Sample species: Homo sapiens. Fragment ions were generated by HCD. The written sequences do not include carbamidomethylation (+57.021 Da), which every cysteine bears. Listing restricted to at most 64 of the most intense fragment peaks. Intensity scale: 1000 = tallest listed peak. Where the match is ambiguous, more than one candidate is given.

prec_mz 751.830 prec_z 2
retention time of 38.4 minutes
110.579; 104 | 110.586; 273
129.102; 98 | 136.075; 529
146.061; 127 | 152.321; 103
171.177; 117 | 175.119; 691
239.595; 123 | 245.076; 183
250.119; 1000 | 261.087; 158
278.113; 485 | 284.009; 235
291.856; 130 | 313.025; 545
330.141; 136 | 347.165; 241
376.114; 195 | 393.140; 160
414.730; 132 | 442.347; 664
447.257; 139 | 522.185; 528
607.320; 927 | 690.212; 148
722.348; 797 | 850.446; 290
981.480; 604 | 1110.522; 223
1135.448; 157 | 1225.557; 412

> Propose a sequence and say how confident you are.
NYDEMKDFIGDR, very strong

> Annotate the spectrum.
mz,ion
250.119,a2
607.320,y5
722.348,y6
175.119,y1
981.480,y8
136.075,imm. Y
522.185,b4
278.113,b2
1225.557,y10
850.446,y7
347.165,y3
1110.522,y9
376.114,b3-17
245.076,int DE
393.140,b3
261.087,b2-17
330.141,y3-17

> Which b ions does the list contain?
b2, b3 and b4.

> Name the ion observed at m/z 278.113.
m/z 278.113 is due to b2, that is, the first 2 residues (NY), charge 1+.

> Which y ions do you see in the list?
y1, y3, y5, y6, y7, y8, y9 and y10.

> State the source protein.
AF4/FMR2 family member 4 (AFF4, Q9UHB7), residues 58 to 69.